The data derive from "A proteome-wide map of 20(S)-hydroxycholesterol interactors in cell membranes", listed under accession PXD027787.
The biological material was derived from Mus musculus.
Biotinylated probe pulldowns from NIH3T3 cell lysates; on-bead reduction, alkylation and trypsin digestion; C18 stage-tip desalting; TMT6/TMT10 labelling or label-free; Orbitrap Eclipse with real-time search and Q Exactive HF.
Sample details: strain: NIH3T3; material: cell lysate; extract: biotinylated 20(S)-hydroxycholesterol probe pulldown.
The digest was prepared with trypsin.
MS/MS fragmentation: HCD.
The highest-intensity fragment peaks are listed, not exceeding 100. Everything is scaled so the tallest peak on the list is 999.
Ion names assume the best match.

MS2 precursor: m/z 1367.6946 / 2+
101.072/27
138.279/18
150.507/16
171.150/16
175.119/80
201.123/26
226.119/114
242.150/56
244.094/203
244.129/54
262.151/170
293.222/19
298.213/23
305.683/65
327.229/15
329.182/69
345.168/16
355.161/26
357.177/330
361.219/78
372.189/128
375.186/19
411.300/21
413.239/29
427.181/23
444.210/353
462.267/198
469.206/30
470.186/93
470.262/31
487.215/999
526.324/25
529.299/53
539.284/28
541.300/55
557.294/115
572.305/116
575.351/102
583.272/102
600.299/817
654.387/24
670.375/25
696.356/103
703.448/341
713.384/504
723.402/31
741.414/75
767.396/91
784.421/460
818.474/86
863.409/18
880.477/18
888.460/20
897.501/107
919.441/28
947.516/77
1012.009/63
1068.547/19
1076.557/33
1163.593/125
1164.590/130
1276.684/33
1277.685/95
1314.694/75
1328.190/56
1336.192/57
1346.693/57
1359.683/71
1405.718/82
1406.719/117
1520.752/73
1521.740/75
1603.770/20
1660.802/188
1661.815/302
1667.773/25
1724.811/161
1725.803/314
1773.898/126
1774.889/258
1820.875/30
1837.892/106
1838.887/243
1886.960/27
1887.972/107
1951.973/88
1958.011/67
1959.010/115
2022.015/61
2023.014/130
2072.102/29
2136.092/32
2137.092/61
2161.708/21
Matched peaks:
175.119 y1
262.151 y2
361.219 y3
462.267 y4
575.351 y5
703.448 y6
818.474 y7
947.516 y8
1076.557 y9
1163.593 y10
1276.684 y11
1405.718 y12
1520.752 y13
1667.773 y14
1724.811 y15
1837.892 y16
919.441 y16 2+
2022.015 y18
244.129 b2
372.189 b3
487.215 b4
600.299 b5
713.384 b6
784.421 b7
897.501 b8
1660.802 y15-CH4SO
1773.898 y16-CH4SO
1820.875 y16-NH3
1958.011 y18-CH4SO
226.119 b2-H2O
355.161 b3-NH3
469.206 b4-H2O
470.186 b4-NH3
583.272 b5-NH3
696.356 b6-NH3
767.396 b7-NH3
880.477 b8-NH3
572.305 a5
201.123 internal LS
242.150 internal LQ
244.094 internal QD
298.213 internal IIA
357.177 internal LQD
411.300 internal IIAI
413.239 internal DIIA
470.262 internal LQDI
101.072 imm(Q)
1164.590 y10 iso1
1406.719 y12 iso1
1661.815 y15-CH4SO iso1
1725.803 y15 iso1
1774.889 y16-CH4SO iso1
1959.010 y18-CH4SO iso1
2023.014 y18 iso1
Ranked matches:
* (carb)-SLQDIIAILGM(ox)DELSEEDKLTVSR - probable
Mods: carbamylation on the N-terminus and oxidation on M11
Chemical formula: C115H196N30O44S
Calculated monoisotopic mass: 2733.3742 Da
Share of listed intensity explained: 78%
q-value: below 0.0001
Observed mass: 2733.375 Da
Residues whose order the peaks leave open: S1-L2